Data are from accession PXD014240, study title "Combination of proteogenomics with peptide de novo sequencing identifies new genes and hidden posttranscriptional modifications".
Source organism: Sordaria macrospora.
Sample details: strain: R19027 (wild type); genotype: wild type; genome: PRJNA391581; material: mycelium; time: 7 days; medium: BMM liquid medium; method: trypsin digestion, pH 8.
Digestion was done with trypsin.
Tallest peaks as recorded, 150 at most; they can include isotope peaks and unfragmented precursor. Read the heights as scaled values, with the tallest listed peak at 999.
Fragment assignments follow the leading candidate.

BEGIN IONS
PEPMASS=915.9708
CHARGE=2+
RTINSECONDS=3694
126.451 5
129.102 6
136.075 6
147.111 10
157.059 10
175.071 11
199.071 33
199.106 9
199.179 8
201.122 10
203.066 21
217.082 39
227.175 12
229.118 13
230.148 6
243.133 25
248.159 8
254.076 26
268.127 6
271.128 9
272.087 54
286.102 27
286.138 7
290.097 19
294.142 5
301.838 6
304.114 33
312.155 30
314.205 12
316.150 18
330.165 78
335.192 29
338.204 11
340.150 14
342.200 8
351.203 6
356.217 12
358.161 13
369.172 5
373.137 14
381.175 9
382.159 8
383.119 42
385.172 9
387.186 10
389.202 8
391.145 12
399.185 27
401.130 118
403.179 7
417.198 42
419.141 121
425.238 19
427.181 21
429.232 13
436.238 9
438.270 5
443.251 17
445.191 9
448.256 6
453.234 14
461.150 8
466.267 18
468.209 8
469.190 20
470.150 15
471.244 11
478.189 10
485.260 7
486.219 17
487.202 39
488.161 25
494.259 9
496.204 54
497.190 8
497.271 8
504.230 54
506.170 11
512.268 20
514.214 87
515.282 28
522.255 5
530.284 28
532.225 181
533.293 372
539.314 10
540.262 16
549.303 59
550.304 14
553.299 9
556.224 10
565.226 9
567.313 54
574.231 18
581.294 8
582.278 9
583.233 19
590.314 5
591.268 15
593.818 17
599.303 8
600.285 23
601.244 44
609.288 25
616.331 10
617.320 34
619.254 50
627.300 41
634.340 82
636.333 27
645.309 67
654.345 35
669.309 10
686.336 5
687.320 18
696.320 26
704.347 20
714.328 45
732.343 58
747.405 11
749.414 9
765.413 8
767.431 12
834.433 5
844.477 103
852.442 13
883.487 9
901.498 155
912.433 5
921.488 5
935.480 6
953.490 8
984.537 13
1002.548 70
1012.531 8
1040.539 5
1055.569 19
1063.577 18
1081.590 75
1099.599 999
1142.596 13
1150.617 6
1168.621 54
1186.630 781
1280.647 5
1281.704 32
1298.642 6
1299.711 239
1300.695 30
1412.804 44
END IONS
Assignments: 147.111 y1 +K; 248.159 y2 +T; 335.192 y3 +S; 436.238 y4 +T; 533.293 y5 +P; 634.340 y6 +T; 844.477 y8 +PL; 901.498 y9 +G; 1002.548 y10 +T; 1099.599 y11 +P; 1186.630 y12 +S; 593.818 y12^2; 1299.711 y13 +L; 1412.804 y14 +L; 203.066 b2 +DS; 290.097 b3 +S; 419.141 b4 +E; 532.225 b5 +L; 645.309 b6 +L; 732.343 b7 +S; 1298.642 b13; 129.102 y1-H2O; 230.148 y2-H2O; 515.282 y5-H2O; 616.331 y6-H2O; 617.320 y6-NH3; 883.487 y9-H2O; 984.537 y10-H2O; 1081.590 y11-H2O; 1168.621 y12-H2O; 1281.704 y13-H2O; 272.087 b3-H2O; 401.130 b4-H2O; 514.214 b5-H2O; 627.300 b6-H2O; 714.328 b7-H2O; 912.433 b9-H2O; 1280.647 b13-H2O; 175.071 a2; 391.145 a4; 504.230 a5; 704.347 a7; 199.071 int. SE-H2O; 199.106 int. PT; 199.179 int. LL-CO; 201.122 int. LS; 217.082 int. SE; 227.175 int. LL; 243.133 int. EL; 268.127 int. SPT-H2O; 286.102 int. SSE-H2O; 286.138 int. SPT; 304.114 int. SSE; 312.155 int. SEL-H2O; 314.205 int. LLS; 330.165 int. SEL; 338.204 int. ELL-H2O; 356.217 int. ELL; 387.186 int. TPTS; 417.198 int. SSEL; 443.251 int. SELL; 466.267 int. PTGPL; 567.313 int. PTGPLT
Rank 1: DSSELLSPTGPLTPTSTK [near certain]
Mods: none | Monoisotopic mass: 1829.9258 Da | Mass error: +0.7 ppm | Bonds covered: 15 of 17 | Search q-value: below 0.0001 | Source protein: Conserved oligomeric Golgi complex subunit 6 (SMACR_08311, A0A8S8ZN61) | Location: 21-38 | Protein's organism: Sordaria macrospora | Neutral mass: 1829.927 Da | Order taken from the database: D1-S2, P11-L12